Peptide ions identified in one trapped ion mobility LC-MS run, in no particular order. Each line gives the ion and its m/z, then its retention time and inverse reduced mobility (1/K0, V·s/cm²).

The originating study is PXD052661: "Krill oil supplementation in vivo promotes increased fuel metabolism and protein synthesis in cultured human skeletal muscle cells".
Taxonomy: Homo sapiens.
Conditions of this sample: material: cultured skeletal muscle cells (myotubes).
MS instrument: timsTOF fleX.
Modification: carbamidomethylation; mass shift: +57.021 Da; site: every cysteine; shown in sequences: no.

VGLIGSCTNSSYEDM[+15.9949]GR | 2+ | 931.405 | 20.6 min | 0.994
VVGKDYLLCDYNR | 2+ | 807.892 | 21.8 min | 0.978
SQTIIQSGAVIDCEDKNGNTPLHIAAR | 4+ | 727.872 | 27.8 min | 0.914
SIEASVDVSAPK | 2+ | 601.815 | 19.9 min | 0.867
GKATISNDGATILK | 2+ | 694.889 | 15.1 min | 0.908
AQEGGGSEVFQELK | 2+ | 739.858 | 23.8 min | 0.912
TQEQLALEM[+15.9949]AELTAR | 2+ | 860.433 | 27.8 min | 0.986
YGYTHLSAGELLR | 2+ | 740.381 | 25.7 min | 0.935
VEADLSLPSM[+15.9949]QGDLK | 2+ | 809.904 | 24.5 min | 0.949
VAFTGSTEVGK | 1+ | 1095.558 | 15.4 min | 1.275
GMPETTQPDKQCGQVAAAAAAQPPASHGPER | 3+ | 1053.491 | 17.0 min | 1.041
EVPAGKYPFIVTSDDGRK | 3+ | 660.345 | 22.6 min | 0.860
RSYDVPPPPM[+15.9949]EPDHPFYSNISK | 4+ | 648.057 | 24.3 min | 0.871
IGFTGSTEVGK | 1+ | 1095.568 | 15.4 min | 1.275
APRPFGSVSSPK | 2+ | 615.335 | 12.5 min | 0.874
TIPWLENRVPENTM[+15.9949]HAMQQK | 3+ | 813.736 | 25.7 min | 0.923
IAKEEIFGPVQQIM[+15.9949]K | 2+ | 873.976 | 26.5 min | 1.009
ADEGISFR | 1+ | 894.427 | 16.5 min | 1.241